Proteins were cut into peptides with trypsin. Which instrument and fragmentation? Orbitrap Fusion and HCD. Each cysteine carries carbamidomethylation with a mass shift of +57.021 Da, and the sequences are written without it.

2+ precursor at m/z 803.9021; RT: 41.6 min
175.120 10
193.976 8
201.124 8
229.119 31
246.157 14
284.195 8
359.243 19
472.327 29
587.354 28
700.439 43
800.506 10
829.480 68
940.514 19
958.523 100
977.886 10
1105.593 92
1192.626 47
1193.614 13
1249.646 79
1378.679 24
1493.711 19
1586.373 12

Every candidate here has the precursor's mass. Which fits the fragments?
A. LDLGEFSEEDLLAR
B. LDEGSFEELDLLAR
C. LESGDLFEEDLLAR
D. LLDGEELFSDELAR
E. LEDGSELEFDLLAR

Chosen: B (LDEGSFEELDLLAR). Ion types: b and y; matched: 8 for A, 14 for B, 7 for C, 4 for D and 9 for E.

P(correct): 99%
Peak assignments: y8 = 958.523; y9 = 1105.593; y11 = 1249.646; y7 = 829.480; y10 = 1192.626; y6 = 700.439; b2 = 229.119; y4 = 472.327; y5 = 587.354; y12 = 1378.679; y3 = 359.243; y8-H2O = 940.514; y13 = 1493.711; y2 = 246.157; y1 = 175.120; a2 = 201.124